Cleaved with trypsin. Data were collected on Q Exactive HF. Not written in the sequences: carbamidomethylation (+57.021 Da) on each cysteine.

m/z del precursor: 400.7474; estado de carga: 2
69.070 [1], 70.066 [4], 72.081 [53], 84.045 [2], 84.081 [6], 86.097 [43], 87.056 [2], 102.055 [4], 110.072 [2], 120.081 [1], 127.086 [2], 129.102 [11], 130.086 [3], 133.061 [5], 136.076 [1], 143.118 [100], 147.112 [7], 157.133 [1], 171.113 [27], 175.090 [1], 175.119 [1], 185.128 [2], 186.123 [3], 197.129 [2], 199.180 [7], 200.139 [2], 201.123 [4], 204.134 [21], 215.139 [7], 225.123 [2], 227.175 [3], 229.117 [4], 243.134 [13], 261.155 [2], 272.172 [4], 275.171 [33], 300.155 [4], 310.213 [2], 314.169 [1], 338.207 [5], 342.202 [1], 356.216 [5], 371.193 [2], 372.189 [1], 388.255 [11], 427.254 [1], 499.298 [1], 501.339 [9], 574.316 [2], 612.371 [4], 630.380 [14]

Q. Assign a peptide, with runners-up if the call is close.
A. {"AVELIAGK": 0.99}

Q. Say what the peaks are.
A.
147.112  y1+
204.134  y2+
275.171  y3+
388.255  y4+
501.339  y5+
630.380  y6+
171.113  b2+
300.155  b3+
129.102  y1-H2O+
130.086  y1-NH3+
186.123  y2-H2O+
612.371  y6-H2O+
143.118  a2+
157.133  IA-CO internal
185.128  IA internal
199.180  LI-CO internal
201.123  VE-CO internal
215.139  EL-CO internal
225.123  EL-H2O internal
227.175  LI internal
229.117  VE internal
243.134  EL internal
338.207  ELI-H2O internal
342.202  VEL internal
356.216  ELI internal
427.254  ELIA internal
72.081  Imm-V
84.045  Imm-E-H2O
84.081  Imm-K-NH3
86.097  Imm-L/I
102.055  Imm-E

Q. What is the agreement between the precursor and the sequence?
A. That is an error of -0.1 ppm, since the calculated m/z is 400.7475.

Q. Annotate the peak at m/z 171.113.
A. The peak at m/z 171.113 is assigned to b2+, which represents the first 2 residues (AV), charge 1+.

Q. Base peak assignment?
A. The m/z 143.118 peak is a2+, meaning the first 2 residues (AV), charge 1+, minus CO.

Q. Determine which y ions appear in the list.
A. y1, y2, y3, y4, y5 and y6.